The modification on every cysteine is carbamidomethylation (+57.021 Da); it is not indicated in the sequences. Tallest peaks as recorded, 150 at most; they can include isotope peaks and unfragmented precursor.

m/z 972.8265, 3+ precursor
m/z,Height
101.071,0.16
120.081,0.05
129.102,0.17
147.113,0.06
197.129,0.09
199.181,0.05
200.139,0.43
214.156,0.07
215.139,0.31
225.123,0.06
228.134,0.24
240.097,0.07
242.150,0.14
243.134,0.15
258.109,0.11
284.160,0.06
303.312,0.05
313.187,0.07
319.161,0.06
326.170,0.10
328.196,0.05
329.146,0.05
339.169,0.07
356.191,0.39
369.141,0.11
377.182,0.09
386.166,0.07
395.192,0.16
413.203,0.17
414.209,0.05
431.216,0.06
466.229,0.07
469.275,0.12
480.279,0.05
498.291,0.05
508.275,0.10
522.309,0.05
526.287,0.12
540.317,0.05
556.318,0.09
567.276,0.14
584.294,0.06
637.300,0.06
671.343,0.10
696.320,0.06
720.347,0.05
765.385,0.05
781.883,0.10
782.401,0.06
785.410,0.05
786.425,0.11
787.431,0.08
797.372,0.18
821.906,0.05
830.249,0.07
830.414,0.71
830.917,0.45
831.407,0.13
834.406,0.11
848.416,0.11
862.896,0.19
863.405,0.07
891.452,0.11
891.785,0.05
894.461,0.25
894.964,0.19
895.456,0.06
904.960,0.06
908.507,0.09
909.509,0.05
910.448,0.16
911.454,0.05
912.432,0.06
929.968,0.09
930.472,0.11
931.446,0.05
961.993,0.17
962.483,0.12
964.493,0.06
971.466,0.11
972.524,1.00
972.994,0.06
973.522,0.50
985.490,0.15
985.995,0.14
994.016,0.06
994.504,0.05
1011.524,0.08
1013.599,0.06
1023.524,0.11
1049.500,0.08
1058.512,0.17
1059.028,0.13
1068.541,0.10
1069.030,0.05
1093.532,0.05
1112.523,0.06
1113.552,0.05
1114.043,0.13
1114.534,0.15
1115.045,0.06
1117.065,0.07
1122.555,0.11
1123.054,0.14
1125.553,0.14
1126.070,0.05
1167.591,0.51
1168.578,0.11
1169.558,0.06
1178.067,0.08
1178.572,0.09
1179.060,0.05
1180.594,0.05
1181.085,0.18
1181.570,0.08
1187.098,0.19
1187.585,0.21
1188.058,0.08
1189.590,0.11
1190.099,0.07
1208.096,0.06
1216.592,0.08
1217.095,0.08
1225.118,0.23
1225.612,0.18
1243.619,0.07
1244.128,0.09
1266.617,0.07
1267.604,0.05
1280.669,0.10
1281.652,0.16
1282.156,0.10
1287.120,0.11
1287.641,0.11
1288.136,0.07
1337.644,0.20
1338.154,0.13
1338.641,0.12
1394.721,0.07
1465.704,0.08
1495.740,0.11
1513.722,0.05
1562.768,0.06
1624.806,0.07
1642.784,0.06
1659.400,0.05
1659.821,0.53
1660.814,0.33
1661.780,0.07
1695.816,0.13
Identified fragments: 147.11 y1 +K; 319.16 y3 +GD; 466.23 y4 +F; 567.28 y5 +T; 696.32 y6 +E; 797.37 y7 +T; 910.45 y8 +L; 1023.52 y9 +L; 1266.62 y11 +NE; 1337.64 y12 +A; 1465.70 y13 +Q; 1562.77 y14 +P; 781.88 y14++; 1659.82 y15 +P; 830.41 y15++; 894.46 y16++ +K; 929.97 y17++ +A; 994.02 y18++ +Q; 1122.56 y20++ +QE; 1187.10 y21++ +E; 1243.62 y22++ +L; 1287.12 y23++ +S; 243.13 b2 +EL; 431.22 b4 +TS; 1058.51 b9; 129.10 y1-H2O; 1642.78 y15-NH3; 821.91 y15-NH3++; 985.49 y18-NH3++; 1113.55 y20-H2O++; 1114.04 y20-NH3++; 1178.07 y21-H2O++; 225.12 b2-H2O; 326.17 b3-H2O; 413.20 b4-H2O; 526.29 b5-H2O; 912.43 b8-H2O; 1112.52 b10-NH3; 215.14 a2; 200.14 internal-AK; 240.10 internal-EQ-H2O; 258.11 internal-EQ; 328.20 internal-QAK; 329.15 internal-EQA; 386.17 internal-QEQ; 101.07 imm(Q); 120.08 imm(F); 414.21 b4-H2O isotope; 830.92 y15++ isotope; 894.96 y16++ isotope; 911.45 y8 isotope; 930.47 y17++ isotope; 986.00 y18-NH3++ isotope; 1123.05 y20++ isotope; 1178.57 y21-H2O++ isotope; 1244.13 y22++ isotope; 1338.64 y12 isotope; 1660.81 y15 isotope
Candidate: ELTSLEQEQAKPPQANELLTETFGDK
Posterior probability: 99%
Close rivals: -
Modified residues: none
Theoretical neutral mass: 2915.4400 Da
Precursor mass error: +6.1 ppm
Cleavages seen: 21 of 25

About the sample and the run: The protease used was trypsin. Fragmentation was carried out by HCD.